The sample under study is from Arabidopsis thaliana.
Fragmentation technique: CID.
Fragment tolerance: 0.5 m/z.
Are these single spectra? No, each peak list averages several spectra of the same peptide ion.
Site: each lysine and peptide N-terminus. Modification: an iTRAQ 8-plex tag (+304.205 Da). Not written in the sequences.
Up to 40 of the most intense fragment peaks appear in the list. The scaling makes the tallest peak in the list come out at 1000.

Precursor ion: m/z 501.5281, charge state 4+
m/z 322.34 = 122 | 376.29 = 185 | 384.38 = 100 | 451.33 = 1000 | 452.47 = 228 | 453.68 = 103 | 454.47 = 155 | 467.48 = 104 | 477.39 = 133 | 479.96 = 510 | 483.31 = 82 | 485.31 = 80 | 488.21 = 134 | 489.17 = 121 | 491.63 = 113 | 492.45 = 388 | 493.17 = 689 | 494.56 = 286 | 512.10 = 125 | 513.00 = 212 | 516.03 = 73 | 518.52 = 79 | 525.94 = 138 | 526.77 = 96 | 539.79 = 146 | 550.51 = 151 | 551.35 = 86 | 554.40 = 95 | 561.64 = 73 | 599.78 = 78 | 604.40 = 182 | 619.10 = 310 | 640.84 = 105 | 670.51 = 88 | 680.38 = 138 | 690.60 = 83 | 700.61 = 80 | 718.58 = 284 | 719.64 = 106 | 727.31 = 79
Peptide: ALDYESLNENVK (confidence 60%); alternatively ALDYDTLNENVK (confidence 35%)
Different peptides fit this precursor.
Peak annotations for the leading candidate:
m/z 322.34 = 122 = ? | 376.29 = 185 = b1 | 384.38 = 100 = ? | 451.33 = 1000 = y1 | 452.47 = 228 = y1+i | 453.68 = 103 = ? | 454.47 = 155 = y5^2 | 467.48 = 104 = ? | 477.39 = 133 = ? | 479.96 = 510 = ? | 483.31 = 82 = ? | 485.31 = 80 = ? | 488.21 = 134 = ? | 489.17 = 121 = ? | 491.63 = 113 = ? | 492.45 = 388 = b6^2 | 493.17 = 689 = ? | 494.56 = 286 = ? | 512.10 = 125 = ? | 513.00 = 212 = ? | 516.03 = 73 = ? | 518.52 = 79 = ? | 525.94 = 138 = ? | 526.77 = 96 = ? | 539.79 = 146 = ? | 550.51 = 151 = y2 | 551.35 = 86 = ? | 554.40 = 95 = y7^2 | 561.64 = 73 = ? | 599.78 = 78 = ? | 604.40 = 182 = b3 | 619.10 = 310 = y8^2 | 640.84 = 105 = ? | 670.51 = 88 = b9^2 | 680.38 = 138 = ? | 690.60 = 83 = ? | 700.61 = 80 = y9^2 | 718.58 = 284 = b10-H2O^2 | 719.64 = 106 = ? | 727.31 = 79 = b10^2